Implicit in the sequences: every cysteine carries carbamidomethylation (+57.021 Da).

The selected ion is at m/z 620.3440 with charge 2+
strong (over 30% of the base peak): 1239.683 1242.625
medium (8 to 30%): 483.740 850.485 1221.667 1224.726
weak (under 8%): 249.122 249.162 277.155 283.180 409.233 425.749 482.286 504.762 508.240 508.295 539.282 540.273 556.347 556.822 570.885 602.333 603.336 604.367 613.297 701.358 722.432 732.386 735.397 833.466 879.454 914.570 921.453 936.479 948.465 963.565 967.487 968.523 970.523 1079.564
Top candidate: EFLQK(hib)VHPR
Estimated confidence: good
Other possibilities: n/a
Bonds covered: 6 of 8
Source protein: Extracellular calcium-sensing receptor (Casr, Q9QY96)
Protein's organism: Mus musculus
Precursor neutral mass: 1238.673 Da
What each peak is:
409.233 y3+
508.295 y4+
722.432 y5+
850.485 y6+
425.749 y6++
963.565 y7+
482.286 y7++
732.386 b5+
968.523 b7+
833.466 y6-NH3+
249.122 a2+
1239.683 precursor+

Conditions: The biological source of the sample is Mus musculus. Sample conditions: material: kidney. Enzyme used for proteolysis: trypsin. The instrument in this experiment was timsTOF Pro. Note that fragments of known charge are reported as if singly charged.